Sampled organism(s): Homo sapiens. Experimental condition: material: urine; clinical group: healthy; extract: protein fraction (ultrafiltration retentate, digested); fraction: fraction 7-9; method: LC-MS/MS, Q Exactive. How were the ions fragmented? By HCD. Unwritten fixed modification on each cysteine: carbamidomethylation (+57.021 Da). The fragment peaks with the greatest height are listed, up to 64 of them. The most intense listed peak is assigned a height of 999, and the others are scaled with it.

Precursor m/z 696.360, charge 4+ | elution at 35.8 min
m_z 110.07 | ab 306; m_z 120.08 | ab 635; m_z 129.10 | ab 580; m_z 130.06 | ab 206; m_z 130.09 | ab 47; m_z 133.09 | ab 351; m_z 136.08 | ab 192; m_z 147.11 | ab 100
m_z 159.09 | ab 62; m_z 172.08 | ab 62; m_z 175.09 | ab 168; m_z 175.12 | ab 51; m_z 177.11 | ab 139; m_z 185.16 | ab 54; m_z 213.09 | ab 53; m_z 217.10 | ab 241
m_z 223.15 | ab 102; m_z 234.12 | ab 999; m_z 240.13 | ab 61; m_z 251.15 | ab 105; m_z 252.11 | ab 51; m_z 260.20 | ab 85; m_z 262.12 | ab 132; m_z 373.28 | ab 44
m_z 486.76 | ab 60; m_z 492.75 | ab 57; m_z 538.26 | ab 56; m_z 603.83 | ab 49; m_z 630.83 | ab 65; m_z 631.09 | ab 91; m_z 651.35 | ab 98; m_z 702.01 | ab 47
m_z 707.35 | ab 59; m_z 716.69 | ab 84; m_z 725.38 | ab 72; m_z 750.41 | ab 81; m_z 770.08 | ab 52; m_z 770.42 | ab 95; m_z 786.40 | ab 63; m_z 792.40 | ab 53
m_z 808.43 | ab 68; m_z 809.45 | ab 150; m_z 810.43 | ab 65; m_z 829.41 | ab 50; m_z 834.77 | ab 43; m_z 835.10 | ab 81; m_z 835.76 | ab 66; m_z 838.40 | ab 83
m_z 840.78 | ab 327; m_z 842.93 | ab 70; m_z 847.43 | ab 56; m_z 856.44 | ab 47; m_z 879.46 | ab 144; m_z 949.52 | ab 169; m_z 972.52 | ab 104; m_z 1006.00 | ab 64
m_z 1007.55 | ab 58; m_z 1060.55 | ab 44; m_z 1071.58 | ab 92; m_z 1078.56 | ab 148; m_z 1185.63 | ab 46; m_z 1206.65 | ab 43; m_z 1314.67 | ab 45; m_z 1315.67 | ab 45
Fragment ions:
* 147.11 = y1
* 260.20 = y2
* 373.28 = y3
* 949.52 = y9
* 1078.56 = y10
* 1206.65 = y11
* 603.83 = y11^2
* 725.38 = y13^2
* 856.44 = y15^2
* 770.08 = y20^3
* 808.43 = y21^3
* 840.78 = y22^3
* 630.83 = y22^4
* 262.12 = b2
* 129.10 = y1-18
* 130.09 = y1-17
* 1060.55 = y10-18
* 847.43 = y15-18^2
* 1314.67 = b11-18
* 1315.67 = b11-17
* 234.12 = a2
* 213.09 = internal PD
* 223.15 = internal HL-28
* 251.15 = internal HL
* 252.11 = internal NH
* 110.07 = immonium H
* 120.08 = immonium F
* 136.08 = immonium Y
* 631.09 = y22^4 13C
* 770.42 = y20^3 13C
Assignment: NFPDLDRIVYVNEKEGGPNNHLLK at M+1 (low, 60%) / N[Deamidated]FPDLDRIVYVNEKEGGPNNHLLK (very low, 20%) / NFPDLDRIVYVN[Deamidated]EKEGGPNNHLLK (very low, 10%)
Species: Homo sapiens